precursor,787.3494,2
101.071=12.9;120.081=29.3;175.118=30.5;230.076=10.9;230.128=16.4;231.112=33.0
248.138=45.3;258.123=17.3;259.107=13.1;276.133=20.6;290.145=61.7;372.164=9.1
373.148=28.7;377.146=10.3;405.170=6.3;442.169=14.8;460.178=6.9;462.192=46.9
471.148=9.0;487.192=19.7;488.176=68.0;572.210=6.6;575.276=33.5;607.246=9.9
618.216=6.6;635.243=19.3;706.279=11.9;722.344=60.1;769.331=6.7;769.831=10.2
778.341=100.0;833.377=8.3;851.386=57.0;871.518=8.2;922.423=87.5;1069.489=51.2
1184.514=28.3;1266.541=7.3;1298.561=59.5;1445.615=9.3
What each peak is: 101.071 [a1+]; 120.081 [Imm-F]; 175.118 [y1+]; 230.076 [internal ND]; 248.138 [a2+]; 258.123 [b2-H2O+]; 259.107 [b2-NH3+]; 276.133 [b2+]; 290.145 [y2+]; 372.164 [b3-H2O+]; 373.148 [b3-NH3+]; 377.146 [internal FND]; 405.170 [y3+]; 462.192 [y4+]; 487.192 [b4-H2O+]; 488.176 [b4-NH3+]; 575.276 [y5+]; 635.243 [b5-NH3+]; 706.279 [b6-NH3+]; 722.344 [y6+]; 778.341 [prec-H2O++]; 833.377 [y7-H2O+]; 851.386 [y7+]; 922.423 [y8+]; 1069.489 [y9+]; 1184.514 [y10+]; 1266.541 [b11-H2O+]; 1298.561 [y11+]; 1445.615 [y12+]
Peptide: QFNDFAEFLGDDR
Certainty: 0.99
Formula: C70H96N18O24
Mass error: -0.2 ppm
Explained intensity: 88%
Cleavages seen: 12 of 12
Stretches of unproven order: none

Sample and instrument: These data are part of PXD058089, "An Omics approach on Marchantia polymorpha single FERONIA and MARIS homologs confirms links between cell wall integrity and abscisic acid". Sample organism: Marchantia polymorpha. Experimental condition: run type: fraction series; material: thallus with rhizoids; pooled conditions: Tak-1, Tak-2, Mpfer-1, Mpmri-1; extract: strong cation exchange fractionation; fraction: SCX fraction 8. Digested with trypsin. Spectra were recorded on Q Exactive Plus using HCD fragmentation.